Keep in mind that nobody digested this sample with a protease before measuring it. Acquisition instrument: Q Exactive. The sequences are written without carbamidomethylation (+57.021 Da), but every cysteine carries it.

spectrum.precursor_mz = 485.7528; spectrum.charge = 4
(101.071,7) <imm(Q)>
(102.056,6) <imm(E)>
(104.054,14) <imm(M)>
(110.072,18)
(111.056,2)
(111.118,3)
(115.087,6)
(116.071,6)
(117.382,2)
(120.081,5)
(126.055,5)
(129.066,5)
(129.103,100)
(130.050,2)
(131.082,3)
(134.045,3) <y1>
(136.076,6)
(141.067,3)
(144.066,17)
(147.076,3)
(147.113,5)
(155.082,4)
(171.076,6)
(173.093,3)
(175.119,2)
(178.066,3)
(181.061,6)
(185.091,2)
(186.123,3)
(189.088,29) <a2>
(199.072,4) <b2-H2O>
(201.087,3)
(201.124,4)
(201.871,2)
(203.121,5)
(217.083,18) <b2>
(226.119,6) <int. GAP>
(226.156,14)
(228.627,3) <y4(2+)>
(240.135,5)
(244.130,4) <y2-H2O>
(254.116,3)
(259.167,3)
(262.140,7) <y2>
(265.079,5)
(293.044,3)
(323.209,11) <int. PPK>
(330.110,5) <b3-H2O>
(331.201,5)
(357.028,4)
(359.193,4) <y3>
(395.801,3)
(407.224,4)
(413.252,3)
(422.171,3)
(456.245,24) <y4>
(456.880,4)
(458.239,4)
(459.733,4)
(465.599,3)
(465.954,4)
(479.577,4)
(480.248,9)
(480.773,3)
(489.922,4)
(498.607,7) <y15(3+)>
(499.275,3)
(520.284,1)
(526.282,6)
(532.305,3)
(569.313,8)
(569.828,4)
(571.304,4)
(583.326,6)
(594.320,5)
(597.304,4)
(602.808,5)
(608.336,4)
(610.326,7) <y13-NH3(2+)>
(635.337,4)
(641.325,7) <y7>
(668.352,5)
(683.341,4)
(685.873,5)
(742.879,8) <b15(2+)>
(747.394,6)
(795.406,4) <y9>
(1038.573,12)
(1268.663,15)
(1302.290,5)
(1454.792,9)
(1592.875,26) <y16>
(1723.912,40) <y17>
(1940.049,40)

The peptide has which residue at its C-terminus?
Aspartate, symbol D.

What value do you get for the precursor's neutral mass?
Mass (neutral) 1938.982 Da, computed as (m/z − 1.00728) × 4.

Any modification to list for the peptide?
Modifications to report: none.

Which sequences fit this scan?
DTMVKEQKGKGPGGAPPKD
Estimated confidence: 99%

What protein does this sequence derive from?
Gastrokine-1 (Gkn1, Q9CR36), residues 98 to 116.

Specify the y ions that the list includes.
y1, y2, y3, y4, y7, y9, y15, y16 and y17.

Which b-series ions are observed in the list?
b2 and b15.

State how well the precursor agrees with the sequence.
The error is -0.6 ppm relative to the theoretical m/z of 485.7531.